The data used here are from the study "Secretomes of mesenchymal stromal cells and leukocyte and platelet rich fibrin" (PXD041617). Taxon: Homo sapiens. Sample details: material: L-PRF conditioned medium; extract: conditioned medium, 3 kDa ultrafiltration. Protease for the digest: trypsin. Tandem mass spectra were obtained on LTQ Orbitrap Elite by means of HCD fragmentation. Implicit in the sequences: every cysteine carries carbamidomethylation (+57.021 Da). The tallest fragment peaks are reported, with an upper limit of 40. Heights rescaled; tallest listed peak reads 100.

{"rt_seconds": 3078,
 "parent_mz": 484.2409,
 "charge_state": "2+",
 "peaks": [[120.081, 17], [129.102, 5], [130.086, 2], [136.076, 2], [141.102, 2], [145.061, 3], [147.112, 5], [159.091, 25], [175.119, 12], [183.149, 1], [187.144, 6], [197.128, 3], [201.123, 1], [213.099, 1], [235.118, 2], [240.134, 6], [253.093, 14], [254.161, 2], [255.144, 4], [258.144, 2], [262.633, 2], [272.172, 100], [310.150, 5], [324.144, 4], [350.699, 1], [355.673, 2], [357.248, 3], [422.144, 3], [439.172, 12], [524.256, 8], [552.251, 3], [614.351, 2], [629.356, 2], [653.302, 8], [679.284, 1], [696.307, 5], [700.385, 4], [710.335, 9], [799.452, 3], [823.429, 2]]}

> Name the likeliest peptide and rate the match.
[+43.0058]-TLWHDPR (high, 90%)

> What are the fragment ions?
  145.061 b1
  159.091 Imm-W
  175.119 y1
  240.134 b2-H2O
  253.093 int(HD)
  254.161 y2-H2O
  255.144 y2-NH3
  258.144 b2
  262.633 y4++
  272.172 y2
  324.144 int(WH)
  355.673 y5++
  439.172 int(WHD)
  524.256 y4
  696.307 b5
  710.335 y5
  823.429 y6

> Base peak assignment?
m/z 272.172 is y2: the last 2 residues (PR), charge 1+.